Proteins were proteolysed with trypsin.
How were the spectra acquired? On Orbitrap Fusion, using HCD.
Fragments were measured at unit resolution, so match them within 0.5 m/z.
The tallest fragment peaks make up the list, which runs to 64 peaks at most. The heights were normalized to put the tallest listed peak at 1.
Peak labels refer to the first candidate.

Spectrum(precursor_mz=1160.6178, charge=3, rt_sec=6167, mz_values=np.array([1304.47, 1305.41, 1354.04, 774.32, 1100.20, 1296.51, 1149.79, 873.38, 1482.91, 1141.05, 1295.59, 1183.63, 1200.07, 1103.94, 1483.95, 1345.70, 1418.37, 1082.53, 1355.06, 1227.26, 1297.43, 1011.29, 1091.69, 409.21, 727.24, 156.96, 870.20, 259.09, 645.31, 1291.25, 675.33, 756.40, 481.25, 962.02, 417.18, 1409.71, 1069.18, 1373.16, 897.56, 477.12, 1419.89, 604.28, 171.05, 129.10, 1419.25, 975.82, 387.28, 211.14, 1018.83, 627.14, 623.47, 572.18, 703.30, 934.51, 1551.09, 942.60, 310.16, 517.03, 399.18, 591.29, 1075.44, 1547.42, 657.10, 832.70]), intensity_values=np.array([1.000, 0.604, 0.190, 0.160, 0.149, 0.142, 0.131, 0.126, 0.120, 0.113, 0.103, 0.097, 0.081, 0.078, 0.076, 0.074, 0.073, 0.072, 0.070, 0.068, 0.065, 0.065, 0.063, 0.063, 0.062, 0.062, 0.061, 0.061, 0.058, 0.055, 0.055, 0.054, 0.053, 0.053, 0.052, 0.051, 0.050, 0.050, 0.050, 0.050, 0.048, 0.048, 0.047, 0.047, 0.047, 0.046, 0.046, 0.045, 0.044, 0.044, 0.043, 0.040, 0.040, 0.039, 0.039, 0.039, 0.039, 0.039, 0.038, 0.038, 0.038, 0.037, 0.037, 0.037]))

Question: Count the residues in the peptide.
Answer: Residue count: 32.

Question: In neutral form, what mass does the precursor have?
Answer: 3478.832 Da [(m/z − 1.00728) × 3].

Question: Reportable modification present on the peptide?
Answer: None.

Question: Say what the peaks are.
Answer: 171.05 is b2 | 387.28 is b4 | 477.12 is y4 | 572.18 is y5-H2O | 627.14 is b6-H2O | 645.31 is b6 | 727.24 is y6 | 774.32 is b7 | 873.38 is b8 | 897.56 is y8 | 962.02 is y18 2+ | 1018.83 is y19 2+ | 1082.53 is y10 | 1100.20 is y20 2+ | 1149.79 is y21 2+ | 1183.63 is y11 | 1200.07 is b22 2+ | 1295.59 is y24-H2O 2+ or y24-NH3 2+ | 1296.51 is y12 | 1297.43 is y12 M+1 | 1304.47 is y24 2+ | 1354.04 is y25 2+ | 1409.71 is y13 | 1418.37 is y26 2+ | 1482.91 is y27 2+ | 1547.42 is y28 2+

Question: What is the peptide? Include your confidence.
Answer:
  VASEEEEVPLVVYLKENAALLTANGLHLSQSR (firm)

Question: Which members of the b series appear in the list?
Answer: b2, b4, b6, b7, b8 and b22.

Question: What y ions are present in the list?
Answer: y4, y6, y8, y10, y11, y12, y13, y18, y19, y20, y21, y24, y25, y26, y27 and y28.

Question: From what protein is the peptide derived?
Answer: Synaptopodin (Synpo, Q8CC35), residues 256 to 287.